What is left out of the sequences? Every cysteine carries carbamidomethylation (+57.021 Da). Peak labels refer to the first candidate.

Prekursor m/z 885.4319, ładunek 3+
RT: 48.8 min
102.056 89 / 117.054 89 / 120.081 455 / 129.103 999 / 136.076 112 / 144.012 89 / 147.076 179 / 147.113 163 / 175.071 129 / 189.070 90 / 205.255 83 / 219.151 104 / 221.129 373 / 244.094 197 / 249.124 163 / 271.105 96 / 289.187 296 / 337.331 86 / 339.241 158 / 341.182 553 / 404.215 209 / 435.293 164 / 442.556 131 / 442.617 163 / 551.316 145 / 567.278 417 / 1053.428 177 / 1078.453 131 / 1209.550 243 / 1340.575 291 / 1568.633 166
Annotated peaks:
147.113 y1 +K
289.187 y3 +AA
404.215 y4 +D
567.278 y5 +Y
1209.550 y11
1340.575 y12 +M
175.071 b2 +SS
129.103 y1-H2O
271.105 b3-H2O
147.076 a2
189.070 internal MG
221.129 internal TF-CO
244.094 internal NE
249.124 internal TF
339.241 internal KPI
341.182 internal PDK
551.316 internal PDKPI
102.056 E immonium
120.081 F immonium
136.076 Y immonium
Best hit: SSNPDKPIKTFVMGVNENEYDAAK
How sure: high
Modified residues: none; Elemental formula: C115H180N30O40S; Monoisotopic mass: 2653.2694 Da; Mass error: +1.7 ppm; Neutral mass: 2653.274 Da

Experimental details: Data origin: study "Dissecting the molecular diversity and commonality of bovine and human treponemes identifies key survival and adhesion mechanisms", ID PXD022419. Digestion: trypsin. Mass spectrometer: Q Exactive.